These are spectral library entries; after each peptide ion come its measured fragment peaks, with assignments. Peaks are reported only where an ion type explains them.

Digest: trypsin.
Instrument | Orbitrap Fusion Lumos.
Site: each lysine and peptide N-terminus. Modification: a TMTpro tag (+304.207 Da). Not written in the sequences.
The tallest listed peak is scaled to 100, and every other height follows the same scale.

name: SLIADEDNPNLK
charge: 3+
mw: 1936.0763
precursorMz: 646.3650
mz: [212.103, 227.067, 245.077, 305.214, 325.187, 379.740, 388.253, 392.246, 431.141, 451.320, 477.335, 487.319, 505.330, 564.404, 590.420, 618.414, 661.418, 678.447, 689.457, 758.474, 775.499, 804.478, 889.536, 905.525, 933.519, 987.545, 1030.536, 1048.548, 1162.592]
intensity: [26.2, 3.6, 10.9, 16.9, 5.8, 16.7, 24.7, 20.9, 5.2, 100.0, 7.2, 8.9, 71.6, 57.9, 12.7, 78.3, 17.1, 35.9, 33.5, 8.1, 34.0, 44.9, 1.5, 2.4, 9.0, 2.6, 2.8, 25.8, 18.9]
ann: ["int. NP", "int. DE-H2O", "int. DE", "cleaved tag", "int. PNL", "y4-NH3(2+)", "y4(2+)", "b1", "int. ADED", "y1", "a2", "b2-H2O", "b2", "y2", "a3", "b3", "y3-NH3", "y3", "b4", "y4-NH3", "y4", "b5", "y5", "a6", "b6", "y6-NH3", "b7-H2O", "b7", "b8"]
Confidence: high

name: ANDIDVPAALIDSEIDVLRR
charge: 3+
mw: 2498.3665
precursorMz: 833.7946
mz: [169.096, 175.118, 240.133, 272.189, 353.216, 376.250, 386.243, 458.185, 490.291, 494.280, 526.344, 543.370, 551.795, 581.327, 605.318, 641.368, 658.399, 664.877, 700.396, 718.402, 754.451, 771.483, 784.440, 828.121, 904.500, 932.496, 948.029, 969.538, 970.530, 987.553, 1062.567, 1063.065, 1084.567, 1085.555, 1102.581, 1198.640, 1215.665, 1311.721, 1328.753, 1382.754, 1550.853, 1567.870]
intensity: [15.6, 33.2, 31.2, 66.1, 15.6, 19.3, 17.3, 6.2, 11.1, 78.1, 6.7, 35.9, 6.2, 7.6, 57.3, 7.3, 6.6, 6.2, 6.3, 17.5, 6.5, 6.8, 38.6, 11.0, 7.1, 100.0, 30.5, 6.3, 13.7, 39.1, 5.9, 9.5, 5.6, 19.8, 15.5, 13.6, 8.3, 7.6, 8.2, 6.1, 19.4, 14.9]
ann: ["int. PA", "y1", "int. PAA", "y4(2+)", "int. PAAL", "b1", "y6(2+)", "int. NDID", "b2", "y8(2+)", "y4-NH3", "y4", "y9(2+)", "int. PAALID", "b3", "y5-NH3", "y5", "y11(2+)", "y12(2+)", "b4", "y6-NH3", "y6", "y14(2+)", "parent-NH3(3+)", "a6", "b6", "y17(2+)", "y8-H2O", "y8-NH3", "y8", "y19(2+)", "y19(2+)+i", "y9-H2O", "y9-NH3", "y9", "y10-NH3", "y10", "y11-NH3", "y11", "y12-NH3", "y14-NH3", "y14"]
Confidence: high

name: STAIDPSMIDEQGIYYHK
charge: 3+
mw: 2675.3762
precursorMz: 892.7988
mz: [110.071, 136.075, 294.693, 305.215, 316.132, 360.159, 376.225, 392.245, 430.155, 451.319, 457.754, 493.291, 536.336, 542.808, 544.243, 564.330, 570.368, 588.378, 671.355, 677.414, 751.440, 792.441, 914.502, 958.517, 976.525, 1084.606, 1107.568, 1195.652, 1220.641, 1335.675, 1341.698, 1456.728]
intensity: [6.9, 6.0, 11.5, 10.6, 5.0, 5.1, 10.3, 5.9, 3.8, 47.3, 4.6, 5.1, 5.7, 7.8, 13.3, 25.6, 4.7, 52.8, 4.6, 37.8, 25.4, 100.0, 26.2, 12.1, 14.7, 14.0, 15.4, 6.2, 7.8, 6.4, 4.1, 5.0]
ann: ["imm. H", "imm. Y", "y2(2+)", "cleaved tag", "int. PSM", "int. MID", "y3(2+)", "b1", "int. DEQG", "y1", "y4(2+)", "b2", "a3", "y6(2+)", "int. PSMID", "b3", "y2-H2O", "y2", "y8(2+)", "b4", "y3", "b5", "y4", "b7-H2O", "b7", "y6", "b8", "y7-NH3", "b9", "b10", "y8", "y9"]
Confidence: high

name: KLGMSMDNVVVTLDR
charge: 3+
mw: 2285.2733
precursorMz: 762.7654
mz: [175.119, 273.119, 290.146, 305.214, 369.262, 386.203, 403.229, 425.804, 454.314, 487.251, 504.277, 519.835, 563.351, 603.346, 628.869, 686.384, 702.413, 743.405, 757.093, 792.940, 801.475, 842.474, 915.524, 1161.589, 1248.624, 1379.674, 1436.685, 1549.767, 1550.773]
intensity: [98.2, 10.6, 8.0, 16.6, 36.4, 5.8, 11.6, 22.3, 25.8, 8.4, 32.2, 31.0, 27.9, 32.8, 11.7, 47.9, 47.2, 83.5, 26.2, 57.3, 16.4, 30.0, 100.0, 17.1, 30.7, 13.2, 44.4, 37.3, 43.6]
ann: ["y1", "y2-NH3", "y2", "cleaved tag", "b1(2+)", "y3-NH3", "y3", "b2(2+)", "b3(2+)", "y4-NH3", "y4", "b4(2+)", "b5(2+)", "y5", "b6(2+)", "b7(2+)", "y6", "b8(2+)", "parent-NH3(3+)", "b9(2+)", "y7", "b10(2+)", "y8", "y10", "y11", "y12", "y13", "y14", "y14+i"]
Confidence: high